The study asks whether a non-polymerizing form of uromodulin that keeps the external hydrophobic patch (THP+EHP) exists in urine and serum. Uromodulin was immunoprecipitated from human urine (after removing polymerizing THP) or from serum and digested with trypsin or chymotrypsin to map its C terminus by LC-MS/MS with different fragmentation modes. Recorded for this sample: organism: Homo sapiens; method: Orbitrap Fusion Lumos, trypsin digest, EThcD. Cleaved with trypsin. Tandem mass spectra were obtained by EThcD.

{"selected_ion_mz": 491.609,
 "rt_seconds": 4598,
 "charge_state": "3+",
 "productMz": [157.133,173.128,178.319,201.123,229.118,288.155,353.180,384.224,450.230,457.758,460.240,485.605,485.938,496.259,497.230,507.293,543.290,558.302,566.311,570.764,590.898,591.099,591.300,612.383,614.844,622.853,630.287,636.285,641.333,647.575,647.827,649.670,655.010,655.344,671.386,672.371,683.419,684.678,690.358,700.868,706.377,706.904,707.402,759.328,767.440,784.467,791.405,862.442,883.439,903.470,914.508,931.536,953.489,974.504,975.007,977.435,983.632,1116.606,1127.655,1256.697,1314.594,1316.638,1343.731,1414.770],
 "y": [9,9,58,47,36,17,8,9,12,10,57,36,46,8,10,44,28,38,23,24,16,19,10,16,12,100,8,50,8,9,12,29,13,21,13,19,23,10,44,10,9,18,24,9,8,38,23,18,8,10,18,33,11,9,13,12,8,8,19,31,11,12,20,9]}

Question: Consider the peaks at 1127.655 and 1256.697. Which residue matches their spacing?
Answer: Measured gap 129.042 versus residue mass 129.043: a match to glutamate (E).

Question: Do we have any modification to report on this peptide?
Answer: None.

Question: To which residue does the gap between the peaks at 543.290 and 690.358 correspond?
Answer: Peak-to-peak difference 147.068; matches phenylalanine (F), residue mass 147.068.

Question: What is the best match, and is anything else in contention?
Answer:
- DLLRPATFVPESK, probability 99%

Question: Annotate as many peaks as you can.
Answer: a2 = 201.123 | b2 = 229.118 | b7 2+ = 384.224 | b8 2+ = 457.758 | y4 = 460.240 | prec-H2O 3+ = 485.605 | prec-H2O 3+ isotope = 485.938 | b9 2+ = 507.293 | z5 = 543.290 | z10 2+ = 558.302 | y10 2+ = 566.311 | c5 = 612.383 | z11 2+ = 614.844 | y11 2+ = 622.853 | b12-NH3 2+ = 655.344 | z12 2+ = 671.386 | c12 2+ = 672.371 | c6 = 683.419 | z6 = 690.358 | y6 = 706.377 | b7 = 767.440 | c7 = 784.467 | z7 = 791.405 | z8 = 862.442 | b8 = 914.508 | c8 = 931.536 | z10+H = 1116.606 | c10 = 1127.655 | c11 = 1256.697 | c12 = 1343.731

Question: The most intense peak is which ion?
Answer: m/z 622.853 = y11 2+; the last 11 residues (LRPATFVPESK), charge 2+.